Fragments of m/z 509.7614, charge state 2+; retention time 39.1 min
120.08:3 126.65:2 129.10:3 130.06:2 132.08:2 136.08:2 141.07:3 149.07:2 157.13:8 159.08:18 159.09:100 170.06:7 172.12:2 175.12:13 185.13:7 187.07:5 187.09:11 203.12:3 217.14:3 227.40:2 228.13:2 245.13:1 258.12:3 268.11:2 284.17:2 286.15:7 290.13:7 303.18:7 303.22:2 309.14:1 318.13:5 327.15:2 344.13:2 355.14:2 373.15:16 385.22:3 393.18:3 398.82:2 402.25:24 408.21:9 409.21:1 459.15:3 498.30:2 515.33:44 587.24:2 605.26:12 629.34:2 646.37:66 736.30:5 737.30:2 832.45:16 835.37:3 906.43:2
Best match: DAWMIVQR, 0.99
Molecular formula: C45H71N13O12S
Calculated monoisotopic mass: 1017.5066 Da
Explained intensity: 78%
Bonds covered: 6 of 7
Protein match: Hydrogenase-2 large chain (hybC, P0ACE1)
Residues: 52-59
Protein's organism: Escherichia coli
Precursor neutral mass: 1017.508 Da
Order taken from the database: D1-A2
Annotation: 159.09 immonium W | 646.37 y(5) | 515.33 y(4) | 402.25 y(3) | 159.08 a(2) | 832.45 y(6) | 373.15 b(3) | 175.12 y(1) | 408.21 y(6)-NH3^2+ | 303.18 y(2) | 290.13 internal WM-CO | 286.15 y(2)-NH3 | 187.07 b(2) | 318.13 internal WM | 385.22 y(3)-NH3 | 217.14 internal MI-CO | 258.12 internal AW | 355.14 b(3)-H2O | 498.30 y(4)-NH3 | 629.34 y(5)-NH3 | 228.13 internal VQ | 245.13 internal MI

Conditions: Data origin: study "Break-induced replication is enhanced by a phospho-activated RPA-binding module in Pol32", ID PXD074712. The study covers Escherichia coli and Saccharomyces cerevisiae. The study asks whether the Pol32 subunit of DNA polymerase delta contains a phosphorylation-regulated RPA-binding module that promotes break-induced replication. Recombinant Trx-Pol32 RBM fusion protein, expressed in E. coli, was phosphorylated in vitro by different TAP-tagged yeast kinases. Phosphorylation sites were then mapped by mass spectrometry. Trx-Pol32 RBM kinase reactions were reduced with TCEP, alkylated with iodoacetamide, desalted, digested with trypsin, cleaned up on C18, with optional TiO2 phosphopeptide enrichment. nanoLC on PepMap Neo C18, Orbitrap Exploris 480 with FAIMS, DDA HCD. The protein sample was treated with trypsin for digestion. MS instrument: Orbitrap Exploris 480 | fragmentation: HCD.